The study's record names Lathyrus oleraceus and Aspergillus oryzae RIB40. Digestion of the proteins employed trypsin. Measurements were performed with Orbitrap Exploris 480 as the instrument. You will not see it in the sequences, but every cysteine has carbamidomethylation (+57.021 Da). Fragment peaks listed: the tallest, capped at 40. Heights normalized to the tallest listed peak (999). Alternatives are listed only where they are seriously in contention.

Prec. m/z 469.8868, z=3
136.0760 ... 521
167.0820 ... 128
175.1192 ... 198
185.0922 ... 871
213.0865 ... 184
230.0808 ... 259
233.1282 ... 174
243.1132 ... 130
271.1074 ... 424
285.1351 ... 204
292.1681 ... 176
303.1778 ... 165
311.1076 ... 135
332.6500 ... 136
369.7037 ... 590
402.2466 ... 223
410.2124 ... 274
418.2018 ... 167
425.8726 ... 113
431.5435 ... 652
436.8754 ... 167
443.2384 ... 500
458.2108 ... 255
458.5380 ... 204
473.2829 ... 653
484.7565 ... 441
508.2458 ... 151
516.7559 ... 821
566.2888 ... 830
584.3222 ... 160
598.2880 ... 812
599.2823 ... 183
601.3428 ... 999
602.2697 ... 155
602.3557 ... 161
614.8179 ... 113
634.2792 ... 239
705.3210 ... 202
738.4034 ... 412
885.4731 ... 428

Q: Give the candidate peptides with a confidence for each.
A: {"DPYM[+15.9949]FHQANLR": "confident"}

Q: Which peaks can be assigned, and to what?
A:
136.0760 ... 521 imm. Y
167.0820 ... 128 unassigned
175.1192 ... 198 y1
185.0922 ... 871 a2
213.0865 ... 184 b2
230.0808 ... 259 unassigned
233.1282 ... 174 unassigned
243.1132 ... 130 unassigned
271.1074 ... 424 unassigned
285.1351 ... 204 int FH
292.1681 ... 176 unassigned
303.1778 ... 165 unassigned
311.1076 ... 135 int YM[+15.9949]
332.6500 ... 136 unassigned
369.7037 ... 590 y6 2+
402.2466 ... 223 y3
410.2124 ... 274 unassigned
418.2018 ... 167 unassigned
425.8726 ... 113 unassigned
431.5435 ... 652 y10 3+
436.8754 ... 167 unassigned
443.2384 ... 500 y7 2+
458.2108 ... 255 unassigned
458.5380 ... 204 unassigned
473.2829 ... 653 y4
484.7565 ... 441 y8-CH4SO 2+
508.2458 ... 151 y8-NH3 2+
516.7559 ... 821 y8 2+
566.2888 ... 830 y9-CH4SO 2+
584.3222 ... 160 unassigned
598.2880 ... 812 y9 2+
599.2823 ... 183 unassigned
601.3428 ... 999 y5
602.2697 ... 155 unassigned
602.3557 ... 161 unassigned
614.8179 ... 113 unassigned
634.2792 ... 239 unassigned
705.3210 ... 202 unassigned
738.4034 ... 412 y6
885.4731 ... 428 y7
Probable second peptide in the scan: HM[+15.9949]FGLVASEDAGR, charge 3, m/z 469.22; its peaks: 303.1778 = y3, 418.2018 = y4, 634.2792 = y6, 705.3210 = y7